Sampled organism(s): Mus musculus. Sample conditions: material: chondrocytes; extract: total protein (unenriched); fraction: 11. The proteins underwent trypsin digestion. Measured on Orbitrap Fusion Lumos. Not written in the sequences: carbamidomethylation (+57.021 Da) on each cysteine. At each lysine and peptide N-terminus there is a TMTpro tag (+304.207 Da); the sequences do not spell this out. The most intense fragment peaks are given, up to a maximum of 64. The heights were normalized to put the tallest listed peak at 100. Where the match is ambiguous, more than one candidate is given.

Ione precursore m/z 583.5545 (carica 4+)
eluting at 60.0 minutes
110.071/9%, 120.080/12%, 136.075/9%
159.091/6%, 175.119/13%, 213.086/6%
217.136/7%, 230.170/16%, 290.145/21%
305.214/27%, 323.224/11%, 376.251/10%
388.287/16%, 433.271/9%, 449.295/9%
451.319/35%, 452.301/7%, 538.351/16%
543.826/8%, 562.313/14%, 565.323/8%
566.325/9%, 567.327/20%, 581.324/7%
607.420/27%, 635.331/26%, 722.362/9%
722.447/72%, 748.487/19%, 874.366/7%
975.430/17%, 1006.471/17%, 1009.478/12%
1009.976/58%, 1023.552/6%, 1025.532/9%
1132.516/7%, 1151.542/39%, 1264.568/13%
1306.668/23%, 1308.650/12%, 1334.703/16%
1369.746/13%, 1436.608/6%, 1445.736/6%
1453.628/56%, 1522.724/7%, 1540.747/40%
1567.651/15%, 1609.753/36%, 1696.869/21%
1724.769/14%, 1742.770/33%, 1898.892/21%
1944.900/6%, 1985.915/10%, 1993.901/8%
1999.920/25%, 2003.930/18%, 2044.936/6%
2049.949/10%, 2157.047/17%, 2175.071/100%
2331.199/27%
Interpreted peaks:
mz,ion
451.319,y1+ +K
607.420,y2+ +R
722.447,y3+ +D
1023.552,y5+ +WD
1306.668,y8+ +PGE
1696.869,y11+ +SFR
376.251,b1+ +A
433.271,b2+ +G
635.331,b4+ +SD
722.362,b5+ +S
1025.532,b7+ +FR
1308.650,b10+ +PGE
1609.753,b12+ +WD
1724.769,b13+ +D
1445.736,y9-NH3+
2331.199,parent+
120.080,imm(F)
159.091,imm(W)
305.214,intact tag
Candidate: AGSDSFRPGEWDDRK
Estimated confidence: near certain
PTMs: only the fixed ones
Monoisotopic mass: 2330.1901 Da
Precursor mass error: -0.5 ppm
Bond coverage: 9 of 14
Taxon: Mus musculus
Residues whose order the peaks leave open: S3-D4, F6-R7, P8-E10, W11-D12